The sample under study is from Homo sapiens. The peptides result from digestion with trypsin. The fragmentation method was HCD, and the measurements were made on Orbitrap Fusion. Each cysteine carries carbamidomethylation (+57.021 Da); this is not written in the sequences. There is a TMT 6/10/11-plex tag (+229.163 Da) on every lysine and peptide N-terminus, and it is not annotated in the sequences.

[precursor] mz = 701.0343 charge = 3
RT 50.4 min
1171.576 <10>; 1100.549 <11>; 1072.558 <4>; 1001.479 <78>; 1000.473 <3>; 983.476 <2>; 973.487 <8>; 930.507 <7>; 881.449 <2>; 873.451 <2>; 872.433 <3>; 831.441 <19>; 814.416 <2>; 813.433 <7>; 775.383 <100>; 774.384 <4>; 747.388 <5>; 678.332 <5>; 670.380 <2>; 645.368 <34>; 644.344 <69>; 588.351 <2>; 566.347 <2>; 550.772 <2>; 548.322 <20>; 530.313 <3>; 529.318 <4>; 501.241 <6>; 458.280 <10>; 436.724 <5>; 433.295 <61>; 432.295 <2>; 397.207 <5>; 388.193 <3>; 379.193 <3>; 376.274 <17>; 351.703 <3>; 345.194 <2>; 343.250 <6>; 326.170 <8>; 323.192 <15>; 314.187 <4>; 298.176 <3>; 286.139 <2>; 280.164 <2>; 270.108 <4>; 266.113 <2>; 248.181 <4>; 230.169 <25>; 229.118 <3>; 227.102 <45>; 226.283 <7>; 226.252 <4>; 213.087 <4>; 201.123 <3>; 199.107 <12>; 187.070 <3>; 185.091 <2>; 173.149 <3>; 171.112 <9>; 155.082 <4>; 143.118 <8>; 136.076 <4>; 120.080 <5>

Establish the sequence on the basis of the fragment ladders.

Precursor at m/z 701.0343 and 3+, hence neutral mass 2100.081 Da.

y series, reading in from the C-terminus, initial value water plus a proton (19.018):
y1 376.274: +357.256 = K(+229.16)
y2 433.295: +57.021 = G
y3 548.322: +115.027 = possibly D
y4 645.368: +97.046 = P
y(n) 831.441: +186.073 = a gap (could be W, or A + D, or E + G, in either order)
y(n) 930.507: +99.066 = V
Mass difference, last y ion to MH+: 1170.58 = residues left unassigned

b ions in order from the N-terminus, measured from a proton (1.007):
b1 343.250: +342.243 = L/I with the terminal +229.16
b2 458.280: +115.030 = D
b3 529.318: +71.038 = A
b4 644.344: +115.026 = D
b5 775.383: +131.039 = M
b6 872.433: +97.050 = P
b7 1001.479: +129.046 = E
b8 1100.549: +99.070 = V
b9 1171.576: +71.027 = A

So far the sequence reads LDADMPEVAV(186.073 Da)P(115.027 Da)GK, with masses in place of the unread parts. Read L as L or I.

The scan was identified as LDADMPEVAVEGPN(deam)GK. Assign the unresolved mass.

186.073 = EG (calculated 186.064)
115.027 = N(deam) (calculated 115.027)
Its calculated mass is 2100.081 Da, and the precursor gives 2100.081.

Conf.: 99%
Marked peaks: 143.118 (int. VA-CO) | 155.082 (int. GP) | 171.112 (int. VA) | 185.091 (int. PN(deam)-CO) | 187.070 (int. DA) | 199.107 (int. PE-CO) | 201.123 (int. EV-CO) | 213.087 (int. PN(deam)) | 227.102 (int. PE) | 229.118 (int. EV) | 230.169 (tag ion) | 270.108 (int. GPN(deam)) | 286.139 (int. VEG) | 323.192 (y4 2+) | 326.170 (int. PEV) | 343.250 (b1) | 351.703 (y5 2+) | 376.274 (y1) | 397.207 (int. PEVA) | 433.295 (y2) | 458.280 (b2) | 529.318 (b3) | 530.313 (y3-H2O) | 548.322 (y3) | 644.344 (b4) | 645.368 (y4) | 747.388 (a5) | 775.383 (b5) | 813.433 (y6-H2O) | 814.416 (y6-NH3) | 831.441 (y6) | 872.433 (b6) | 930.507 (y7) | 973.487 (a7) | 983.476 (b7-H2O) | 1001.479 (b7) | 1072.558 (a8) | 1100.549 (b8) | 1171.576 (b9)